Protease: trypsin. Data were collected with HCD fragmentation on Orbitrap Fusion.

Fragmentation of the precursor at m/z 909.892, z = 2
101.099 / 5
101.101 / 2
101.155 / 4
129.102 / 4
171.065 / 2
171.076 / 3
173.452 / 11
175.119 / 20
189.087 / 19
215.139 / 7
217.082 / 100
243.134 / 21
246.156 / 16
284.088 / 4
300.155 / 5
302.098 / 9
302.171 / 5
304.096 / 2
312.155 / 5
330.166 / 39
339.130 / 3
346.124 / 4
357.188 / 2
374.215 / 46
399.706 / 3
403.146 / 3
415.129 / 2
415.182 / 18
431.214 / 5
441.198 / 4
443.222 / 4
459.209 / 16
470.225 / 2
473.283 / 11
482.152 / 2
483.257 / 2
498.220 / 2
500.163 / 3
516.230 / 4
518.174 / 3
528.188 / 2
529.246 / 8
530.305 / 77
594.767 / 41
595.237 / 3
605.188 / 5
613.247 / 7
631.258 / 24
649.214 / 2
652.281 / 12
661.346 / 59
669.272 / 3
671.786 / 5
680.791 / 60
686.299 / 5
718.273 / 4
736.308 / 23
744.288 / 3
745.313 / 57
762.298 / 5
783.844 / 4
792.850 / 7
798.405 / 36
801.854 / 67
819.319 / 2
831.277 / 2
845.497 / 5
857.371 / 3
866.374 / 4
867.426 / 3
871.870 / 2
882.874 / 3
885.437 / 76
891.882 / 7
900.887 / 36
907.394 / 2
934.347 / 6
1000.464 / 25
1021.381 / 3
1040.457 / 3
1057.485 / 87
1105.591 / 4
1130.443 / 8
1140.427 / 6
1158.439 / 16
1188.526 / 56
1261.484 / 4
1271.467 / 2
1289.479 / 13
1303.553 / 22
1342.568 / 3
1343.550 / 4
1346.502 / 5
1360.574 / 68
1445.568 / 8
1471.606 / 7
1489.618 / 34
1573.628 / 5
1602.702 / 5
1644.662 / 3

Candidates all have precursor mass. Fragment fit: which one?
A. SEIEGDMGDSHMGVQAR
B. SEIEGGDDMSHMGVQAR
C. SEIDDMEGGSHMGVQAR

A, namely SEIEGDMGDSHMGVQAR. b and y ions matched in the spectrum: 38 for A, 30 for B and 24 for C.

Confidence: confident
Fragment assignments: b2 217.082, y10 1057.485, y5 530.305, y8 885.437, y13 1360.574, y15++ 801.854, y13++ 680.791, y6 661.346, y14++ 745.313, y11 1188.526, y3 374.215, y11++ 594.767, b3 330.166, y7 798.405, parent-H2O++ 900.887, y14 1489.618, y9 1000.464, b6 631.258, y14-H2O++ 736.308, y12 1303.553, int. EI 243.134, y1 175.119, a2 189.087, int. IEGD 415.182, b11 1158.439, y2 246.156, b4 459.209, b12 1289.479, y12++ 652.281, y4 473.283, int. EGD 302.098, b14 1445.568, y10++ 529.246, a11 1130.443, b6-H2O 613.247, int. EI-CO 215.139, y14-H2O 1471.606, y15-H2O++ 792.850, b11-H2O 1140.427, b9 934.347, b3-H2O 312.155, y15 1602.702, int. IEG 300.155, a3 302.171, y13-H2O++ 671.786, b13 1346.502, a4 431.214, b7 762.298, b15 1573.628, b4-H2O 441.198, y16++ 866.374, a12 1261.484, y8++ 443.222, b5 516.230, y13-NH3 1343.550, int. EGD-H2O 284.088, b16 1644.662, y13-H2O 1342.568, y10-NH3 1040.457, b7-H2O 744.288, y16-H2O++ 857.371, b10 1021.381, y8-H2O 867.426, b5-H2O 498.220, y3-NH3 357.188, b8 819.319, int. GDM 304.096, b12-H2O 1271.467